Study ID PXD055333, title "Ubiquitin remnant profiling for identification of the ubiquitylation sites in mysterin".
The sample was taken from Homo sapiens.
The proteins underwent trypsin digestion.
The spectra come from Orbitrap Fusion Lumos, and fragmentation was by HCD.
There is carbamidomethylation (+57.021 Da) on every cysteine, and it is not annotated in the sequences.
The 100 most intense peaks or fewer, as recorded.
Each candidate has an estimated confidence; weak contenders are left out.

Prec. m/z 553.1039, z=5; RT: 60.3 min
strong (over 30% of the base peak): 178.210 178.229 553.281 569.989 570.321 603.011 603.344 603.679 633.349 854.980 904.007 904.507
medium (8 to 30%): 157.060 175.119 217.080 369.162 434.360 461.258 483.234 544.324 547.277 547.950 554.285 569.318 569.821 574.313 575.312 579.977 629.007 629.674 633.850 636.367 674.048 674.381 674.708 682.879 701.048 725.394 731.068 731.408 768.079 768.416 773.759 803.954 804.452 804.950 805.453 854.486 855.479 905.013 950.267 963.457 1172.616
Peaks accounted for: 603.011 = y15+++, 603.344 = y15+++ M+1, 904.507 = y15++ M+1, 603.679 = y15+++ M+2, 569.989 = y14+++, 854.980 = y14++ M+1, 570.321 = y14+++ M+1, 633.349 = y11++, 904.007 = y15++, 804.452 = y13++ M+1, 905.013 = y15++ M+2, 674.381 = y12-NH3++, 731.068 = y20+++, 804.950 = y13++ M+2, 682.879 = y12++, 855.479 = y14++ M+2, 854.486 = y14++, 803.954 = y13++, 805.453 = y13++ M+3, 633.850 = y11++ M+1, 674.048 = y18+++, 731.408 = y20+++ M+1, 569.318 = y10++, 569.821 = y10++ M+1, 175.119 = y1+, 773.759 = y22+++
Proposed peptides:
1) ISELGAGNGGVVTK(gg)VQHRPSGLIMAR, 90%
Modified residues: a diglycine remnant of ubiquitin on K14 | Formula: C117H201N39O36S | Monoisotopic mass: 2760.4817 Da | Mass error: +0.5 ppm | Cleavages seen: 10 of 25 | Protein match: Dual specificity mitogen-activated protein kinase kinase 2 (MAP2K2, P36507) | Protein positions: 75-100 | Residues whose order the peaks leave open: I1-L4, G5-A6, G7-N8, G9-V11, H17-A25